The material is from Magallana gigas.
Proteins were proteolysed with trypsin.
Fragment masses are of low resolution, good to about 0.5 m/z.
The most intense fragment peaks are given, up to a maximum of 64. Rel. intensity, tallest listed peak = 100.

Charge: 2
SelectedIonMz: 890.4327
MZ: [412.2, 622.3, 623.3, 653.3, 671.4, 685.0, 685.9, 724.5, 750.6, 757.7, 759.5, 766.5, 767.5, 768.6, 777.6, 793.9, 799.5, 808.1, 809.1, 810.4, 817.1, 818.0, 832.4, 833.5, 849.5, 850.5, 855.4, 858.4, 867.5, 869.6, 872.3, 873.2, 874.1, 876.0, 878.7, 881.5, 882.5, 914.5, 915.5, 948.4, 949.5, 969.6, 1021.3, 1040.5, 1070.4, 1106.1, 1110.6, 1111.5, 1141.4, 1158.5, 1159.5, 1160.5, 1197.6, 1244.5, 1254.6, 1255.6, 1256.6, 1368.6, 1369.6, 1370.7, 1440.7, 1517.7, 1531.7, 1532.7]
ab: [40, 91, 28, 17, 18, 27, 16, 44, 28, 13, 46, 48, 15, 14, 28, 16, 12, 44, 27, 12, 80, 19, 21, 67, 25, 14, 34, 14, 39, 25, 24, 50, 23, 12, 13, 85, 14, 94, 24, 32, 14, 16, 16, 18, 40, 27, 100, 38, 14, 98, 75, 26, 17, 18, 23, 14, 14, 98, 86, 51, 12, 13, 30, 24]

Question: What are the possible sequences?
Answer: YVFNSEAHPLPIYTE
Posterior probability: 99%

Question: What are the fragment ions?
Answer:
412.2	y3+
622.3	y5+
623.3	y5+ iso1
685.0	b12++
759.5	y13++
766.5	b13++
817.1	b14++
832.4	y7+
881.5	p-H2O++
948.4	b8+
949.5	b8+ iso1
969.6	y8+
1040.5	y9+
1141.4	b10-NH3+
1158.5	b10+
1159.5	b10+ iso1
1255.6	b11+
1256.6	y11+
1368.6	b12+
1369.6	b12+ iso1
1370.7	y12+
1517.7	y13+
1531.7	b13+
1532.7	b13+ iso1

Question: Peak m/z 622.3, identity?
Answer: m/z 622.3 corresponds to y5+, i.e. the last 5 residues (PIYTE), charge 1+.

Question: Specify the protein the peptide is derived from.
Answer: alpha-1,2-Mannosidase (A0A8W8L992), residues 648 to 662.

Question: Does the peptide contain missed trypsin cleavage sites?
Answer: None.